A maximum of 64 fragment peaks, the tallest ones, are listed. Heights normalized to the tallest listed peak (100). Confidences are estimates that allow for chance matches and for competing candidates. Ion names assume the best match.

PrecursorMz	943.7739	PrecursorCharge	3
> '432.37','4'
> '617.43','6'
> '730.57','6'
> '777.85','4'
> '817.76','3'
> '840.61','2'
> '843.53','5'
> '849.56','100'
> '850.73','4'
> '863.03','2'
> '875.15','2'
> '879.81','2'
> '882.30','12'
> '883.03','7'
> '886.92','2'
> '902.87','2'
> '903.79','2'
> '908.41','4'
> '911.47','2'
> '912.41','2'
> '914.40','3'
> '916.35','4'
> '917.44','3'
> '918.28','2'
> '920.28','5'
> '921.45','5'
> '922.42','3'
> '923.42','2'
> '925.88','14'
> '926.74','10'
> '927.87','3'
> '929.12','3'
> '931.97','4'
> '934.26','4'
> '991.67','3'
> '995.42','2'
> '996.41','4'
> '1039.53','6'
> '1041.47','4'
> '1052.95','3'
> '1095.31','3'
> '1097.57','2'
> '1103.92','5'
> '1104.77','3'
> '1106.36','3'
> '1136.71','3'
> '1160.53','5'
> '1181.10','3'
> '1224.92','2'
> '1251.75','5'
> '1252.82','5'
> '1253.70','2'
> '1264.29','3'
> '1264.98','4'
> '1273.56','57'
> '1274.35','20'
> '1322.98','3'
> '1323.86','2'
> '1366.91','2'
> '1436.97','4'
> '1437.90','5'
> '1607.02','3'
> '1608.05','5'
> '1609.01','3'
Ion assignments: y23³⁺ (849.56); y24³⁺ (882.30); y16²⁺ (931.97); y19²⁺ (1039.53); b20²⁺ (1041.47); y20²⁺ (1103.92); y21²⁺ (1160.53); y23²⁺ (1273.56)
Peptide: LAVPEIESGALDSM(ox)HATDPMVEDTQ(deam)R
Assignment confidence: 30%
Other possibilities: LAVPEIESGALDSMHATDPM(ox)VEDTQ(deam)R 15%
Same sequence; the site is what is uncertain.
Neutral mass: 2828.300 Da

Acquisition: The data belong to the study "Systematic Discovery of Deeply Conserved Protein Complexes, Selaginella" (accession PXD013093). The material is from Selaginella moellendorffii. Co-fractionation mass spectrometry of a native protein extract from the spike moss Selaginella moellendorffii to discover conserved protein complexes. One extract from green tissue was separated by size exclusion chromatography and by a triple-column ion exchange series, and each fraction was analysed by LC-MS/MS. Sample details: run type: fraction series; material: green tissue; extract: native protein extract, size exclusion chromatography; fraction: SEC fraction 05. The digestion used trypsin. Mass spectrometer used: Orbitrap Fusion Lumos. Fragment tolerance: 0.5 m/z.